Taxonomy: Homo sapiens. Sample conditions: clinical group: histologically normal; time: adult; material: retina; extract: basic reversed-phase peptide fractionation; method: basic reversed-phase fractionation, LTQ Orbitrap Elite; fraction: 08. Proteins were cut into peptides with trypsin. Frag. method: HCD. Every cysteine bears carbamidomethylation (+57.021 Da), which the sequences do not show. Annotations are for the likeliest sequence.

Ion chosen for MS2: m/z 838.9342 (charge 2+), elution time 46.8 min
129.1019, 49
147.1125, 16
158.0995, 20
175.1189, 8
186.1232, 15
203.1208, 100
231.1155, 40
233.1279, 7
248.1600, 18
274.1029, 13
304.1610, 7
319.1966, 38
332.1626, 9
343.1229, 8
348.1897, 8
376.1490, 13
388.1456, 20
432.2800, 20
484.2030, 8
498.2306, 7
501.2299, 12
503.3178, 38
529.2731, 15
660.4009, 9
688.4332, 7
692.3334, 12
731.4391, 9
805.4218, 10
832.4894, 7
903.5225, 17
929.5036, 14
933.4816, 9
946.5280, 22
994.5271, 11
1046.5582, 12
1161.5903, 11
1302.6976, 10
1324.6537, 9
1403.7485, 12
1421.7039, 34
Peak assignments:
* 147.1125 = y1
* 248.1600 = y2
* 319.1966 = y3
* 432.2800 = y4
* 503.3178 = y5
* 660.4009 = y6
* 731.4391 = y7
* 832.4894 = y8
* 946.5280 = y9
* 231.1155 = b2
* 332.1626 = b3
* 129.1019 = y1-H2O
* 929.5036 = y9-NH3
* 203.1208 = a2
* 274.1029 = internal TGD
* 388.1456 = internal TGDN
Ranking:
1. MVTGDNINTAR[Deamidated]AIATK, probability 99%
Mods: citrullination on R11
Molecular formula: C69H121N21O25S
Monoisotopic mass: 1675.8563 Da
Mass error: -1.5 ppm
Share of listed intensity explained: 60%
Residues the ladder does not order: M1-V2, G4-I7